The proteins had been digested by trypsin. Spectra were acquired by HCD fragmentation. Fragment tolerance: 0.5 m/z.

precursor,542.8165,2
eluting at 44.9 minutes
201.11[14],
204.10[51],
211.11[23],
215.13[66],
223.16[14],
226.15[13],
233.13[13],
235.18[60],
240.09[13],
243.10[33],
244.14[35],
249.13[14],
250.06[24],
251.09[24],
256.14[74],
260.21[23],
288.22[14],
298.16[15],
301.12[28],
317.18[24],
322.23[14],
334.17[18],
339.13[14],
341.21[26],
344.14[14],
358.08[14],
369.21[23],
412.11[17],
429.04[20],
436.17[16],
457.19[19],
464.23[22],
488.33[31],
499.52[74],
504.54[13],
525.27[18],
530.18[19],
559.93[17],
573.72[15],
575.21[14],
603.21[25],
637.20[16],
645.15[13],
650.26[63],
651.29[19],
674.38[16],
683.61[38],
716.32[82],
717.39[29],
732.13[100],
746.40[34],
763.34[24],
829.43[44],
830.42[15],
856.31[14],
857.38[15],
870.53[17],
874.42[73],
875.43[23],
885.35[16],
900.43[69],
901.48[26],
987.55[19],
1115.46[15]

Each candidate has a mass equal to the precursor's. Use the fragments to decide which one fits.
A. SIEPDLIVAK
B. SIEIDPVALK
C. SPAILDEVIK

C = SPAILDEVIK.

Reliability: 99%
What each peak is:
243.10	y2-17
256.14	b3
260.21	y2
341.21	y3-18 or a4
369.21	b4
464.23	b5-18
488.33	y4
499.52	y9(2+)
603.21	y5
716.32	y6
717.39	y6+i
829.43	y7
830.42	y7+i
900.43	y8
901.48	y8+i